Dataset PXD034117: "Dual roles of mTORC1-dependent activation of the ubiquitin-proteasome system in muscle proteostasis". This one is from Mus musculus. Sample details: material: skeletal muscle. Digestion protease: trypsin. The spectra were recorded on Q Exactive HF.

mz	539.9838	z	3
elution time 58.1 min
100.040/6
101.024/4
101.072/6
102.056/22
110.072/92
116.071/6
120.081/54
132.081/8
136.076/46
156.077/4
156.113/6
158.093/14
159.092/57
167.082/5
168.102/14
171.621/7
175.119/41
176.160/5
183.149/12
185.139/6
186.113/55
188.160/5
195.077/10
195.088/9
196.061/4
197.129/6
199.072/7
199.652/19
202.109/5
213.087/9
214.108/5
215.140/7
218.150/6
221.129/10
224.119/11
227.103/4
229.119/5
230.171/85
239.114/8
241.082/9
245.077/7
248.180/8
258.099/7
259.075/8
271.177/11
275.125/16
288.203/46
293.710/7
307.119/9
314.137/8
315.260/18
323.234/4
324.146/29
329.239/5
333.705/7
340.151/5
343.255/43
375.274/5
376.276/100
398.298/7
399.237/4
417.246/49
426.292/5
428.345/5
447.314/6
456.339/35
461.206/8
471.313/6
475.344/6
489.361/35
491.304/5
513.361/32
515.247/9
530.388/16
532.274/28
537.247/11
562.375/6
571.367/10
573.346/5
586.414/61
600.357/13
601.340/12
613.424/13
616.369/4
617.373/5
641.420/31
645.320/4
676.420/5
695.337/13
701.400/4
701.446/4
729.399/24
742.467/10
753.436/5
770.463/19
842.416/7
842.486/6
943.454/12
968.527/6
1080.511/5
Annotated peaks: 376.276 y1 +K(tmt), 489.361 y2 +L, 586.414 y3 +P, 293.710 y3(2+), 701.446 y4 +D, 343.255 b1 +(tmt)-L, 456.339 b2 +L, 513.361 b3 +G, 641.420 b4 +Q, 770.463 b5 +E, 753.436 b5-NH3, 968.527 b7-CH4SO, 315.260 a1, 428.345 a2, 613.424 a4, 742.467 a5, 101.072 immonium Q, 102.056 immonium E, 230.171 tag ion
Top hit: (tmt)-LLGQEM(ox)DPLK(tmt)
Confidence in the match: very high, 99%
Alternatives: none close
Modifications: a TMT 6/10/11-plex tag on the N-terminus, oxidation on M6 and a TMT 6/10/11-plex tag on K10; Theoretical neutral mass: 1616.9213 Da; Mass error: +5.1 ppm; Intensity explained: 34%; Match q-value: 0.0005; Protein: Kynurenine--oxoglutarate transaminase 1 (Kyat1, Q8BTY1); Precursor neutral mass: 1616.930 Da; Residues whose order the peaks leave open: none